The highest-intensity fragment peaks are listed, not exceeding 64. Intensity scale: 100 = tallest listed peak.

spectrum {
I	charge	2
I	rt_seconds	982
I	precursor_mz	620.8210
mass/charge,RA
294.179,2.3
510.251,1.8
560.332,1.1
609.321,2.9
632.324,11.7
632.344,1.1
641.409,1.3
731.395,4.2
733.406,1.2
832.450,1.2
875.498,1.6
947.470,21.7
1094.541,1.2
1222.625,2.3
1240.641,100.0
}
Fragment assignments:
| m/z | ion |
|---|---|
| 294.18 | y2 |
| 510.25 | y4 |
| 731.40 | b7 |
| 832.45 | b8 |
| 947.47 | b9 |
| 1094.54 | b10 |
| 1240.64 | prec |
Candidates:
1. LSSTVKDTN(+0.98)FK: highly likely
Mods: deamidation on N9; Molecular formula: C54H89N13O20; Calculated monoisotopic mass: 1239.6347 Da; Mass error: -5.8 ppm; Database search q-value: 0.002; Order not shown by the fragments: L1-D7

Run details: The biological source of the sample is Homo sapiens. The proteins were cleaved with trypsin. Instrument and fragmentation method: timsTOF Pro, CID.